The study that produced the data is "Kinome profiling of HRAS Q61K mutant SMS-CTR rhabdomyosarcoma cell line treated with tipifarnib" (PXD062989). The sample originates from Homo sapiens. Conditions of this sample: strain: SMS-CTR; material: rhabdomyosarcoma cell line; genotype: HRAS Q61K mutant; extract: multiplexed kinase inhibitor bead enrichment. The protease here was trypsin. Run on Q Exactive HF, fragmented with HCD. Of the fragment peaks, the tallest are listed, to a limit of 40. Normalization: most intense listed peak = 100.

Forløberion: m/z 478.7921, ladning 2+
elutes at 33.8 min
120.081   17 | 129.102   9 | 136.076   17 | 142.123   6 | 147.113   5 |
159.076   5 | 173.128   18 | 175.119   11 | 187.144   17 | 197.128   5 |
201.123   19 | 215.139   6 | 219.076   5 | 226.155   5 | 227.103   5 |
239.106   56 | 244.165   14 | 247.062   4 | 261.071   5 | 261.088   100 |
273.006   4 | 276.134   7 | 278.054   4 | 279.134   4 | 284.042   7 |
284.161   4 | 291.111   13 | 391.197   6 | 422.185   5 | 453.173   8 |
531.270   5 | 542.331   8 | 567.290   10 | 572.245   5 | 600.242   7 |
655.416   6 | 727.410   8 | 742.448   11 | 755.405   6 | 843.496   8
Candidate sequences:
  LTSIANLPK: firm
PTMs: none | Precursor mass error: -0.6 ppm | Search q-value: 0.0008 | Precursor neutral mass: 955.570 Da | Cleavage: one end was not made by the enzyme | Stretches of unproven order: A5-L7
Fragment assignments:
120.081   17 <none> | 129.102   9 <y1-H2O> | 136.076   17 <none> | 142.123   6 <none> | 147.113   5 <y1> |
159.076   5 <none> | 173.128   18 <none> | 175.119   11 <none> | 187.144   17 <a2> | 197.128   5 <b2-H2O> |
201.123   19 <none> | 215.139   6 <b2> | 219.076   5 <none> | 226.155   5 <y2-H2O> | 227.103   5 <none> |
239.106   56 <none> | 244.165   14 <y2> | 247.062   4 <none> | 261.071   5 <none> | 261.088   100 <none> |
273.006   4 <none> | 276.134   7 <none> | 278.054   4 <none> | 279.134   4 <none> | 284.042   7 <none> |
284.161   4 <b3-H2O> | 291.111   13 <none> | 391.197   6 <none> | 422.185   5 <none> | 453.173   8 <none> |
531.270   5 <none> | 542.331   8 <y5> | 567.290   10 <none> | 572.245   5 <none> | 600.242   7 <none> |
655.416   6 <y6> | 727.410   8 <none> | 742.448   11 <y7> | 755.405   6 <none> | 843.496   8 <y8>